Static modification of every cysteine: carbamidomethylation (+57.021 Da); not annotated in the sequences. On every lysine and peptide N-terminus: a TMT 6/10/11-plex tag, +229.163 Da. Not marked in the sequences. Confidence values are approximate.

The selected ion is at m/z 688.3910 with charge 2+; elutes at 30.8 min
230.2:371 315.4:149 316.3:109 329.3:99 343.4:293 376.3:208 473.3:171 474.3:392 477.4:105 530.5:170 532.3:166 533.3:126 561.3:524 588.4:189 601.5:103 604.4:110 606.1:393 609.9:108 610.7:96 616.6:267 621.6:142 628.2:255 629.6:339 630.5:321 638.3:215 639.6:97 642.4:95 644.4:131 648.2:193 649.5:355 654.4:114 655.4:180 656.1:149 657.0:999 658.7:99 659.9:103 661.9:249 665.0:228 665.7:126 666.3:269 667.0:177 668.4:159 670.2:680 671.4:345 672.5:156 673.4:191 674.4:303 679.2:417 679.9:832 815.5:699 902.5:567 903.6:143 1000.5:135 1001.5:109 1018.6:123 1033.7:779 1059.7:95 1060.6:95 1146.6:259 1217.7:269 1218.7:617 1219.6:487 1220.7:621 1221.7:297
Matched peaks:
ion	m/z
y1	376.3
y3	604.4
y5	815.5
y6	902.5
y7	1033.7
b1	343.4
b2	474.3
b3	561.3
b7	1000.5
y2-NH3	473.3
a1	315.4
precursor-H2O^2+	679.2
y6 iso1	903.6
b7 iso1	1001.5
Interpretation: IMSPNNNK (0.95)
Mods: only the fixed ones
Chemical formula: C53[13C]8H104N14[15N]2O17S
Monoisotopic mass: 1374.7695 Da
Precursor error: -1.5 ppm
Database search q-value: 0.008
From protein: Tyrosine-protein kinase BAZ1B (Baz1b, Q9Z277)
Protein positions: 372-379
Organism: Mus musculus
Neutral mass: 1374.767 Da
Order not fixed by the main ion series: P4-N5

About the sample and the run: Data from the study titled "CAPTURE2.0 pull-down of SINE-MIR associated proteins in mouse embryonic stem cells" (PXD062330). The material is from Mus musculus. Conditions of this sample: strain: embryonic stem cells; material: cells; extract: CAPTURE2.0 biotin pull-down (biotinylated dCas9 with MIR-targeting sgRNAs). The proteins had been digested by trypsin. Peptides were fragmented with CID and the spectra were recorded on Orbitrap Eclipse. Fragment m/z values are accurate only to about 0.5.